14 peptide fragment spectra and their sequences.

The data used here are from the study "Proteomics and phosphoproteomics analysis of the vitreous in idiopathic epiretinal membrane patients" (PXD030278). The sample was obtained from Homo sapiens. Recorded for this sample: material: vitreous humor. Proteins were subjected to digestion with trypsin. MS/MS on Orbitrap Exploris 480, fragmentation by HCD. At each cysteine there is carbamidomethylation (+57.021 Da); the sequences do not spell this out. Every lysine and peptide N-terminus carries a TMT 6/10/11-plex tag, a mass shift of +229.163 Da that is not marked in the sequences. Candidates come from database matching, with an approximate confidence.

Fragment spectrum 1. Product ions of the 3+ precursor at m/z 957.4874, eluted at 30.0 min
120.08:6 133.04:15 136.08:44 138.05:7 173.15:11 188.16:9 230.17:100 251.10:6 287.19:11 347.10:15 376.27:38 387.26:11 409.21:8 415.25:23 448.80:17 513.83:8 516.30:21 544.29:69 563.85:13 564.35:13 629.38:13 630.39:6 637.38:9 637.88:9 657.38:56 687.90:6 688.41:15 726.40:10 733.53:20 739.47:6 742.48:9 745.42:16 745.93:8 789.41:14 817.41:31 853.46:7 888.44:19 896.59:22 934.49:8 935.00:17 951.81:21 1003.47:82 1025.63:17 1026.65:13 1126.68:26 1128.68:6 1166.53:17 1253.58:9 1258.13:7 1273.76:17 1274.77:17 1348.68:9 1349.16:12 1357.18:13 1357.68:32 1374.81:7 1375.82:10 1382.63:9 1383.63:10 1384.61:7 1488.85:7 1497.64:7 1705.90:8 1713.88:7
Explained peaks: [(230.17, "tag ion"), (1003.47, "b7+"), (544.29, "b3+"), (657.38, "b4+"), (136.08, "immonium Y"), (376.27, "y1+"), (817.41, "b5+"), (1126.68, "y5+"), (415.25, "b2+"), (896.59, "y3+"), (516.30, "a3+"), (951.81, "precursor-NH3+++"), (733.53, "y2+"), (888.44, "b6+"), (1025.63, "y4+"), (448.80, "y3++"), (1166.53, "b8+"), (1274.77, "y6+ M+1"), (935.00, "y11++ M+1"), (1273.76, "y6+"), (347.10, "CAD internal"), (133.04, "immonium C(cam)"), (789.41, "a5+"), (629.38, "a4+"), (563.85, "y5++"), (287.19, "b1+"), (387.26, "a2+"), (1383.63, "b10+ M+1"), (1375.82, "y7+ M+1"), (1253.58, "b9+"), (1382.63, "b10+"), (637.88, "y6++ M+1"), (637.38, "y6++"), (934.49, "y11++"), (1374.81, "y7+"), (1488.85, "y8+"), (120.08, "immonium F"), (687.90, "y7++"), (251.10, "YS internal")]
Shortlist:
- GQELCADYSENTFTEYKK (99%)
Modified residues: only the fixed ones
Elemental formula: C118[13C]12H199N26[15N]3O41S
Monoisotopic mass: 2869.4413 Da
Precursor mass error: -0.3 ppm
Intensity explained: 77%
Bonds covered: 17 of 17
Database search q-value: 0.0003

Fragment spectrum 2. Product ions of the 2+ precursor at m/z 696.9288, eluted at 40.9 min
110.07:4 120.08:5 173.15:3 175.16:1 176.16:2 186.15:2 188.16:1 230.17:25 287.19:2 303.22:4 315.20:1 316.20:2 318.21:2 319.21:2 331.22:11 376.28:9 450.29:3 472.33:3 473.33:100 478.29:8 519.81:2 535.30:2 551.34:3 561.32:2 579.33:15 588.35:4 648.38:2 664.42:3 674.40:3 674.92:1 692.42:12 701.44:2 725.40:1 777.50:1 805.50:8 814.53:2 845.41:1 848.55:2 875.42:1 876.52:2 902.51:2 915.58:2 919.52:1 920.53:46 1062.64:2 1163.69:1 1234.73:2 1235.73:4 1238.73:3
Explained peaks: [(473.33, "y2+"), (920.53, "b6+"), (230.17, "tag ion"), (579.33, "b3+"), (692.42, "b4+"), (331.22, "b1+"), (376.28, "y1+"), (805.50, "b5+"), (478.29, "b2+"), (120.08, "immonium F"), (588.35, "y3+"), (303.22, "a1+"), (450.29, "a2+"), (551.34, "a3+"), (674.40, "b4-H2O+"), (664.42, "a4+"), (902.51, "b6-H2O+"), (701.44, "y4+"), (561.32, "b3-H2O+"), (915.58, "y6+"), (1062.64, "y7+"), (814.53, "y5+"), (777.50, "a5+")]
Shortlist:
- TFTLLDPK (99%)
Modified residues: only the fixed ones
Elemental formula: C60[13C]8H111N11[15N]2O17
Monoisotopic mass: 1391.8430 Da
Precursor mass error: +0.0 ppm
Intensity explained: 84%
Bonds covered: 7 of 7
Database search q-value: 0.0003

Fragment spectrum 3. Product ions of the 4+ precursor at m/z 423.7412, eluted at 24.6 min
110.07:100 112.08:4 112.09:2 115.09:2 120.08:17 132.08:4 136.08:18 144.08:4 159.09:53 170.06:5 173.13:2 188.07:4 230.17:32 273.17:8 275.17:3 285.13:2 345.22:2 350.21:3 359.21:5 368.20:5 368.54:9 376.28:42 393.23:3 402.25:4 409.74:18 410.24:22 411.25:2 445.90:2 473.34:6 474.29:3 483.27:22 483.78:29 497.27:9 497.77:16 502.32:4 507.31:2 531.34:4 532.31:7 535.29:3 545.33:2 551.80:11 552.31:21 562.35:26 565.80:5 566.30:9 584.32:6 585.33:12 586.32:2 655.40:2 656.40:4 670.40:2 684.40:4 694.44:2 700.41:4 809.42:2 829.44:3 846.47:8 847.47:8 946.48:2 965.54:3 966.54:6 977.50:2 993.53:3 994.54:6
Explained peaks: [(110.07, "immonium H"), (159.09, "immonium W"), (376.28, "y1+"), (230.17, "tag ion"), (562.35, "y2+"), (136.08, "immonium Y"), (120.08, "immonium F"), (497.27, "b6++"), (847.47, "b5+ M+1"), (273.17, "y2-NH3++"), (846.47, "b5+"), (532.31, "b2-NH3+"), (565.80, "b7++"), (829.44, "b5-NH3+"), (350.21, "y3++"), (393.23, "b1+"), (965.54, "a6+"), (993.53, "b6+"), (275.17, "b2++"), (545.33, "y2-NH3+"), (285.13, "FH internal"), (112.09, "immonium R-NH3")]
Shortlist:
- YRPAEFHWK (99%)
Modified residues: only the fixed ones
Elemental formula: C76[13C]8H120N18[15N]2O17
Monoisotopic mass: 1690.9349 Da
Precursor mass error: +0.4 ppm
Intensity explained: 56%
Bonds covered: 6 of 8
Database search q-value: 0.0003

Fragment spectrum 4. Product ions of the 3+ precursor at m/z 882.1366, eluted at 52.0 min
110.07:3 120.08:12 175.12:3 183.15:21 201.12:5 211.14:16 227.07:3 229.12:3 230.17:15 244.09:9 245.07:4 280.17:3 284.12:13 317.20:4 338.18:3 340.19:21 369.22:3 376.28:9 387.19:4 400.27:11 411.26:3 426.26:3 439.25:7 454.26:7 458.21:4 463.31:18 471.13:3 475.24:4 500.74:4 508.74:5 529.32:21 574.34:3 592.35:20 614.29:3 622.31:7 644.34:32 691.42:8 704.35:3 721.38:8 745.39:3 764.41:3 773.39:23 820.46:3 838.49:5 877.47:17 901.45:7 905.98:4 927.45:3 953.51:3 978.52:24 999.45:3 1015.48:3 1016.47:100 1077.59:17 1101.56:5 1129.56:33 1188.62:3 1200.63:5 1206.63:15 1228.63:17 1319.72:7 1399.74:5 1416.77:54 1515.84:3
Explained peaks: [(1016.47, "b7+"), (1416.77, "y12+"), (1129.56, "b8+"), (644.34, "b4+"), (978.52, "y8+"), (773.39, "b5+"), (340.19, "PLE internal"), (529.32, "b3+"), (183.15, "PL-CO internal"), (1228.63, "b9+"), (1077.59, "y9+"), (877.47, "y7+"), (211.14, "PL internal"), (1206.63, "y10+"), (230.17, "tag ion"), (120.08, "immonium F"), (400.27, "b2+"), (244.09, "QD internal"), (721.38, "y5+"), (901.45, "b6+"), (1319.72, "y11+"), (439.25, "VPLE internal"), (622.31, "y4+"), (1101.56, "a8+"), (201.12, "VT internal"), (1200.63, "a9+"), (1399.74, "y12-NH3+"), (458.21, "y3-NH3+"), (475.24, "y3+"), (110.07, "immonium H"), (175.12, "y1+"), (338.18, "y2+"), (999.45, "b7-NH3+"), (745.39, "a5+"), (1515.84, "y13+"), (229.12, "DL internal"), (1188.62, "y10-H2O+"), (704.35, "y5-NH3+")]
Shortlist:
- GIEDEQDLVPLEVTGVVFHYR (90%)
Modified residues: only the fixed ones
Elemental formula: C117[13C]4H187N28[15N]O37
Monoisotopic mass: 2643.3747 Da
Precursor mass error: +5.0 ppm
Intensity explained: 79%
Bonds covered: 18 of 20
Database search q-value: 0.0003

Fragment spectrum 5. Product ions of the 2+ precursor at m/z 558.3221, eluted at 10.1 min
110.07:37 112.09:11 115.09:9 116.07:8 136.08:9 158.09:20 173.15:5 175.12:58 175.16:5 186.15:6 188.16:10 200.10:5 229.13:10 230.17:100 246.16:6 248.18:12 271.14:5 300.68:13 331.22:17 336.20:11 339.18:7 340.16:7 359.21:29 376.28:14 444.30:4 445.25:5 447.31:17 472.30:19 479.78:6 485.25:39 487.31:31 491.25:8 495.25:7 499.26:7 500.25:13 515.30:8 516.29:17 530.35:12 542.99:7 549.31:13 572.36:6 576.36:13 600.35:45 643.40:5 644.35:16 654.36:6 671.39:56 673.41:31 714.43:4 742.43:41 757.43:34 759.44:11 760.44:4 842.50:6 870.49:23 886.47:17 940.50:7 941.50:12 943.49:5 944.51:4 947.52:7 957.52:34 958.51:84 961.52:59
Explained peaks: [(230.17, "tag ion"), (175.12, "y1+"), (671.39, "b4+"), (600.35, "b3+"), (742.43, "b5+"), (757.43, "y7+"), (359.21, "b1+"), (870.49, "b6+"), (158.09, "y1-NH3+"), (472.30, "b2+"), (331.22, "a1+"), (516.29, "y5+"), (644.35, "y6+"), (549.31, "precursor-H2O++"), (112.09, "immonium R-NH3"), (229.13, "y2-NH3+"), (499.26, "y5-NH3+"), (246.16, "y2+"), (572.36, "a3+"), (654.36, "b4-NH3+"), (445.25, "y4+"), (271.14, "QAA internal"), (643.40, "a4+"), (714.43, "a5+"), (444.30, "a2+")]
Shortlist:
- ELQAAQAR (99%)
Modified residues: only the fixed ones
Elemental formula: C44[13C]4H83N14[15N]O15
Monoisotopic mass: 1114.6298 Da
Precursor mass error: -0.1 ppm
Intensity explained: 48%
Bonds covered: 7 of 7
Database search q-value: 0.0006

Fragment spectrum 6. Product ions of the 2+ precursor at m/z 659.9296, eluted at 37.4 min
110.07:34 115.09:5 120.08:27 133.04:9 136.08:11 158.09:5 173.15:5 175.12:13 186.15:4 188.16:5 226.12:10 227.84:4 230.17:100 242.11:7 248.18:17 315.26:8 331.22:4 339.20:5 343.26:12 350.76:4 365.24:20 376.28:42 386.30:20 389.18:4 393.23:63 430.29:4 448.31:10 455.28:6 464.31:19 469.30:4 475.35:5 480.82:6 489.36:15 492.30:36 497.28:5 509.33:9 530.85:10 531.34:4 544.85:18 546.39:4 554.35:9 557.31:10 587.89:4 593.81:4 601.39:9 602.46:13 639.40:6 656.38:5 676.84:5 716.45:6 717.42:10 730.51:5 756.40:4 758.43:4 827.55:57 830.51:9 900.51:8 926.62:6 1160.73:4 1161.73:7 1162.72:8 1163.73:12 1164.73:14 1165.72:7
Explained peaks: [(230.17, "tag ion"), (393.23, "b1+"), (827.55, "y5+"), (376.28, "y1+"), (492.30, "b2+"), (365.24, "a1+"), (464.31, "a2+"), (489.36, "y2+"), (602.46, "y3+"), (136.08, "immonium Y"), (717.42, "b4+"), (830.51, "b5+"), (926.62, "y6+"), (339.20, "PQL internal"), (730.51, "y4+")]
Shortlist:
- YVPQLLK (99%)
Modified residues: only the fixed ones
Elemental formula: C58[13C]8H109N11[15N]2O14
Monoisotopic mass: 1317.8426 Da
Precursor mass error: +1.5 ppm
Intensity explained: 50%
Bonds covered: 6 of 6
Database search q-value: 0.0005

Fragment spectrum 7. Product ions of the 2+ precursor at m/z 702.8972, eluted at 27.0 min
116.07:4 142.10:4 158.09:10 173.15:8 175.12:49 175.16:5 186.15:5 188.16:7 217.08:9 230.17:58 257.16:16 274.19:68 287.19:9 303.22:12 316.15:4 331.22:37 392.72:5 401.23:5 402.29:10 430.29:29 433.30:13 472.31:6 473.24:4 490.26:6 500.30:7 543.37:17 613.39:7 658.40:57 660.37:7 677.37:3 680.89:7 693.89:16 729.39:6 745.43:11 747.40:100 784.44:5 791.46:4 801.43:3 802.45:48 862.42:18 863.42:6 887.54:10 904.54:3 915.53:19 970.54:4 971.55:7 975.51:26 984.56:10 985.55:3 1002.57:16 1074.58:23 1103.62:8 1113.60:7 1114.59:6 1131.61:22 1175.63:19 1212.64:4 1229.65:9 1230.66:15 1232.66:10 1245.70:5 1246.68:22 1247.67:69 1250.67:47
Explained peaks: [(747.40, "y7+"), (274.19, "y2+"), (230.17, "tag ion"), (658.40, "b4+"), (175.12, "y1+"), (802.45, "b6+"), (331.22, "b1+"), (430.29, "b2+"), (975.51, "y9+"), (1074.58, "y10+"), (1131.61, "b9+"), (915.53, "b7+"), (862.42, "y8+"), (543.37, "b3+"), (693.89, "precursor-H2O++"), (1002.57, "b8+"), (257.16, "y2-NH3+"), (303.22, "a1+"), (745.43, "b5+"), (887.54, "a7+"), (402.29, "a2+"), (984.56, "b8-H2O+"), (158.09, "y1-NH3+"), (217.08, "SE internal"), (1103.62, "a9+"), (1113.60, "b9-H2O+"), (660.37, "y6+"), (490.26, "y4+"), (729.39, "y7-H2O+"), (784.44, "b6-H2O+"), (473.24, "y4-NH3+"), (316.15, "LDS internal")]
Shortlist:
- TVLDSGISEVR (99%)
Modified residues: only the fixed ones
Elemental formula: C57[13C]4H106N15[15N]O21
Monoisotopic mass: 1403.7823 Da
Precursor mass error: -1.7 ppm
Intensity explained: 69%
Bonds covered: 10 of 10
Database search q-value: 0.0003

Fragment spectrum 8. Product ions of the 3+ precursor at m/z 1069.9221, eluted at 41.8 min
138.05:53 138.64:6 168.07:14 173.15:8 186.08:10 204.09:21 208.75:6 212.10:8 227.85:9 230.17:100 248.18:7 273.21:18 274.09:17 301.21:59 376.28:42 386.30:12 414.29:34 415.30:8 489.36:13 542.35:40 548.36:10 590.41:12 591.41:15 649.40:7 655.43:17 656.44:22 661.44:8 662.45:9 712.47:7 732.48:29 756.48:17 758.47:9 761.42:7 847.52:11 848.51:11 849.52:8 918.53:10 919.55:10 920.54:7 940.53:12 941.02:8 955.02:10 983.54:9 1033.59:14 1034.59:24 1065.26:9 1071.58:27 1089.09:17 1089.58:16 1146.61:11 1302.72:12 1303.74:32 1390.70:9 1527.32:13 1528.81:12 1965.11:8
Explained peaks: [(230.17, "tag ion"), (301.21, "b1+"), (376.28, "y1+"), (542.35, "b3+"), (414.29, "b2+"), (732.48, "y5+"), (273.21, "a1+"), (756.48, "b5+"), (655.43, "b4+"), (1033.59, "b7+"), (489.36, "y2+"), (1302.72, "y10+"), (386.30, "a2+"), (590.41, "y3+"), (847.52, "y6+"), (919.55, "b6+"), (661.44, "y4+")]
Shortlist:
- AIQLTYNPDESSKPNMIDAATLK (99%)
Modified residues: only the fixed ones
Elemental formula: C133[13C]12H238N31[15N]3O44S
Monoisotopic mass: 3206.7466 Da
Precursor mass error: -0.6 ppm
Intensity explained: 47%
Bonds covered: 14 of 22
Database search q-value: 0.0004

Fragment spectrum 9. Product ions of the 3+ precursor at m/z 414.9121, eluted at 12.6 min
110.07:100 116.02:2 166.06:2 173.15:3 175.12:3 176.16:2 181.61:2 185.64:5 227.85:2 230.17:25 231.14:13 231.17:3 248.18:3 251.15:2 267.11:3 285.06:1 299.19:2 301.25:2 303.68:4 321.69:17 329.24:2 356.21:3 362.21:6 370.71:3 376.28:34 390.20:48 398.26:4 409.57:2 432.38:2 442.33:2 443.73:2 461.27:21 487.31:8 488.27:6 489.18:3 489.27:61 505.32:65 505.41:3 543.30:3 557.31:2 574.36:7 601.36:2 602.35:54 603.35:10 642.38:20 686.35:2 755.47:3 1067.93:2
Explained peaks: [(110.07, "immonium H"), (505.32, "y2+"), (376.28, "y1+"), (230.17, "tag ion"), (642.38, "y3+"), (321.69, "y3++"), (356.21, "b2-H2O+"), (755.47, "y4+"), (267.11, "HE internal"), (251.15, "LH internal")]
Shortlist:
- GSNLHEK (95%)
Modified residues: only the fixed ones
Elemental formula: C48[13C]8H93N13[15N]2O16
Monoisotopic mass: 1241.7134 Da
Precursor mass error: +0.9 ppm
Intensity explained: 47%
Bonds covered: 4 of 6
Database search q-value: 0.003

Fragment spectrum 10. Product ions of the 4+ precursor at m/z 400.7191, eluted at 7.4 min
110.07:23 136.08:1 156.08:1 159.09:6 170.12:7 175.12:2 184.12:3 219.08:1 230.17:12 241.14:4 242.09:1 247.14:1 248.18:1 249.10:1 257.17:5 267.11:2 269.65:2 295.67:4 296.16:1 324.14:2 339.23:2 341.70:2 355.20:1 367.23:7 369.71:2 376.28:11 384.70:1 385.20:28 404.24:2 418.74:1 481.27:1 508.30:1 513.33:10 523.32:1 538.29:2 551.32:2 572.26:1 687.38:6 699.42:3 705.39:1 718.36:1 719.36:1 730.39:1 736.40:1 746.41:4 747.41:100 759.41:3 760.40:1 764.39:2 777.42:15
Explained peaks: [(110.07, "immonium H"), (230.17, "tag ion"), (376.28, "y1+"), (513.33, "y2+"), (367.23, "b1+"), (159.09, "immonium W"), (257.17, "y2++"), (241.14, "b2++"), (184.12, "b1++"), (699.42, "y3+"), (341.70, "y3-NH3++"), (764.39, "b5+"), (339.23, "a1+"), (538.29, "b3+"), (269.65, "b3++"), (481.27, "b2+"), (418.74, "y4++"), (736.40, "a5+")]
Shortlist:
- HNGPEHWHK (99%)
Modified residues: only the fixed ones
Elemental formula: C67[13C]8H108N20[15N]2O17
Monoisotopic mass: 1598.8472 Da
Precursor mass error: +0.1 ppm
Intensity explained: 33%
Bonds covered: 7 of 8
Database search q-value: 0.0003

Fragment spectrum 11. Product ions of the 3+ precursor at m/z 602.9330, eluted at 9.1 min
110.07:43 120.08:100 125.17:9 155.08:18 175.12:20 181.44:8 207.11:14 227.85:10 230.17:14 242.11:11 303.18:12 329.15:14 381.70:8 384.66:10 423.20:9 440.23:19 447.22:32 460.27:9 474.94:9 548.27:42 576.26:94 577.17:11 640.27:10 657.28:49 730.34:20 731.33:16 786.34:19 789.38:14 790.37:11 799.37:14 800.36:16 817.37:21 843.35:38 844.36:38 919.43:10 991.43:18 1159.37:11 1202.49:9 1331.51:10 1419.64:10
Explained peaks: [(120.08, "immonium F"), (576.26, "b3+"), (657.28, "y5+"), (110.07, "immonium H"), (548.27, "a3+"), (844.36, "y7+ M+1"), (843.35, "y7+"), (447.22, "b2+"), (817.37, "b6+"), (730.34, "b5+"), (175.12, "y1+"), (440.23, "y3+"), (786.34, "y6+"), (155.08, "PG internal"), (230.17, "tag ion"), (799.37, "b6-H2O+"), (329.15, "y5++"), (789.38, "a6+"), (303.18, "y2+"), (242.11, "PGS internal"), (640.27, "y5-NH3+"), (384.66, "y6-H2O++")]
Shortlist:
- GCEPGSFGEGCHQR (99%)
Modified residues: only the fixed ones
Elemental formula: C70[13C]4H112N23[15N]O25S2
Monoisotopic mass: 1805.7776 Da
Precursor mass error: -0.3 ppm
Intensity explained: 77%
Bonds covered: 10 of 13
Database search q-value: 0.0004

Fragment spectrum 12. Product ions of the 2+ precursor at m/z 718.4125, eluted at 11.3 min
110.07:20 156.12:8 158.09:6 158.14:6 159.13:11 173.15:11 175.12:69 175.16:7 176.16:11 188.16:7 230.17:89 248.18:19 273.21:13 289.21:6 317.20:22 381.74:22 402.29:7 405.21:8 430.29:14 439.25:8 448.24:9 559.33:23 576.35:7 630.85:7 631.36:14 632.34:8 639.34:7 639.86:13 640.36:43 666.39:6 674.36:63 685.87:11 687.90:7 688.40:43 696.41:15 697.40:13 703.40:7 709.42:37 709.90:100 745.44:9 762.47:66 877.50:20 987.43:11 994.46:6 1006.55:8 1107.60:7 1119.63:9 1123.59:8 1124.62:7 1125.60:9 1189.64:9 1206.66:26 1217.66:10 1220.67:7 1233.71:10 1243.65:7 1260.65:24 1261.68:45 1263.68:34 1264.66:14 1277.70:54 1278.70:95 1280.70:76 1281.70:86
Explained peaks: [(709.90, "precursor-NH3++"), (230.17, "tag ion"), (175.12, "y1+"), (762.47, "y4+"), (674.36, "b4+"), (709.42, "precursor-H2O++"), (559.33, "b3+"), (381.74, "y4++"), (317.20, "b1+"), (877.50, "y5+"), (631.36, "b7++"), (430.29, "b2+"), (745.44, "y4-NH3+"), (1119.63, "y7+"), (405.21, "y3+"), (1006.55, "y6+"), (439.25, "y5++"), (402.29, "a2+"), (289.21, "a1+"), (158.09, "y1-NH3+")]
Shortlist:
- SLEDKTER (99%)
Modified residues: only the fixed ones
Elemental formula: C55[13C]8H108N14[15N]2O21
Monoisotopic mass: 1434.8084 Da
Precursor mass error: +1.4 ppm
Intensity explained: 41%
Bonds covered: 6 of 7
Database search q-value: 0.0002

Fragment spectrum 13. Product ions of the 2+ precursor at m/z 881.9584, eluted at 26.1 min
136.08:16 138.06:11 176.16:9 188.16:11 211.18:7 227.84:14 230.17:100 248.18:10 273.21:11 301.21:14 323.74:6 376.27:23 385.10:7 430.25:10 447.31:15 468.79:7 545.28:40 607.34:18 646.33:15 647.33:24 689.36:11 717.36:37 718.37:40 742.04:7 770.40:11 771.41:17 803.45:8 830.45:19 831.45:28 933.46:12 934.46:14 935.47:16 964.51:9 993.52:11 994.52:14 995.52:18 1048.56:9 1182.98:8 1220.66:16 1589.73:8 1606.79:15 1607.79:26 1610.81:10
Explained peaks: [(230.17, "tag ion"), (545.28, "b3+"), (717.36, "b5+"), (376.27, "y1+"), (830.45, "b6+"), (607.34, "y3+"), (136.08, "immonium Y"), (935.47, "y5+ M+2"), (447.31, "y2+"), (646.33, "b4+"), (934.46, "y5+ M+1"), (301.21, "b1+"), (933.46, "y5+"), (273.21, "a1+"), (993.52, "b7+"), (770.40, "y4+"), (430.25, "b2+")]
Shortlist:
- AEDTALYYCAK (99%)
Modified residues: only the fixed ones
Elemental formula: C73[13C]8H125N15[15N]2O24S
Monoisotopic mass: 1761.9013 Da
Precursor mass error: +0.5 ppm
Intensity explained: 52%
Bonds covered: 10 of 10
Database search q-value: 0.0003

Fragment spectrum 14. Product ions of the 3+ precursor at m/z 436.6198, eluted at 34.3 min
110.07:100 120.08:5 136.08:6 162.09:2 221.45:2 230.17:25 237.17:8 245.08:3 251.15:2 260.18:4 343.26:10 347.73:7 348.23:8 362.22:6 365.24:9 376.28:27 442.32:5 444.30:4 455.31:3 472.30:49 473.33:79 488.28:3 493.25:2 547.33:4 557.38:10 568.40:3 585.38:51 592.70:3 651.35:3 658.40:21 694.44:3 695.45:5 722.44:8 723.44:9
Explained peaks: [(110.07, "immonium H"), (473.33, "y2+"), (585.38, "b3+"), (472.30, "b2+"), (376.28, "y1+"), (230.17, "tag ion"), (343.26, "b1+"), (557.38, "a3+"), (722.44, "b4+"), (237.17, "y2++"), (444.30, "a2+"), (251.15, "LH internal")]
Shortlist:
- LELHLPK (98%)
Modified residues: only the fixed ones
Elemental formula: C56[13C]8H108N12[15N]2O14
Monoisotopic mass: 1306.8379 Da
Precursor mass error: -0.2 ppm
Intensity explained: 76%
Bonds covered: 6 of 6
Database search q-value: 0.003